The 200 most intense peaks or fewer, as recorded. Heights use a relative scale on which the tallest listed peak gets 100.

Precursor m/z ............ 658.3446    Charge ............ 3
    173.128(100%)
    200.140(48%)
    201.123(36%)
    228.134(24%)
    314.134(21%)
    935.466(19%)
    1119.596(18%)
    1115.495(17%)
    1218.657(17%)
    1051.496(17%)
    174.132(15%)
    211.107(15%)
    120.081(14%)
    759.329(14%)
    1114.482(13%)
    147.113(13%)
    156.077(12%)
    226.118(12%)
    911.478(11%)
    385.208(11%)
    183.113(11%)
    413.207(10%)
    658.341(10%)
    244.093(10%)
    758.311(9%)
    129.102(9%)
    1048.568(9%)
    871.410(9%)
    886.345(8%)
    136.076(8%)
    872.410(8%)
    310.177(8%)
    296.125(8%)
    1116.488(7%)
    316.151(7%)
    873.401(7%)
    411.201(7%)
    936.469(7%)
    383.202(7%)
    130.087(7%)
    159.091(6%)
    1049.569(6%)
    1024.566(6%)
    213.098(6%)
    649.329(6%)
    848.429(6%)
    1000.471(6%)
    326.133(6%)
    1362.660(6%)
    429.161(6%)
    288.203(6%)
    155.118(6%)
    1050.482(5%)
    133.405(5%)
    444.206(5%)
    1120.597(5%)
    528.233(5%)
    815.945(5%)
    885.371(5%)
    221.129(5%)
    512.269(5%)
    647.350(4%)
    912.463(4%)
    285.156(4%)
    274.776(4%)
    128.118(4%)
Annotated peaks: 200.140 (a2+); 228.134 (b2+); 314.134 (int(DPT)); 935.466 (y10+); 1119.596 (y12+); 1218.657 (y13+); 211.107 (b2-NH3+); 156.077 (y1+); 385.208 (int(DVVA)); 658.341 (p+++); 1048.568 (y11+); 296.125 (int(DPT-H2O)); 316.151 (int(TDV)); 936.469 (y10+ M+1); 383.202 (y4+); 1049.569 (y11+ M+1); 213.098 (y2+); 848.429 (y9+); 326.133 (b3-NH3+); 429.161 (int(DPTD)); 1120.597 (y12+ M+1); 512.269 (int(PTDVV))
Proposed peptide: NLDPTDVVALSGGHTIGLGH (0.99)
Chemical formula: C85H137N25O29
Calculated monoisotopic mass: 1972.0014 Da
Share of listed intensity explained: 36%
Cleavages seen: 9 of 19
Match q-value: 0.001
Taxon: Olea europaea
Precursor neutral mass: 1972.012 Da
Residues the ladder does not order: N1-L2, D3-V7, G12-I16, G17-L18

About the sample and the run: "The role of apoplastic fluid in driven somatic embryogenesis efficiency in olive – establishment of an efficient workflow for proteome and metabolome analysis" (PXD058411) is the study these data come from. The specimen is from Olea europaea subsp. europaea. Recorded for this sample: strain: cultivar Galega vulgar, embryogenic line; material: conditioned culture medium (secretome). Cleavage enzyme: trypsin. Instrument used: Orbitrap Exploris 240.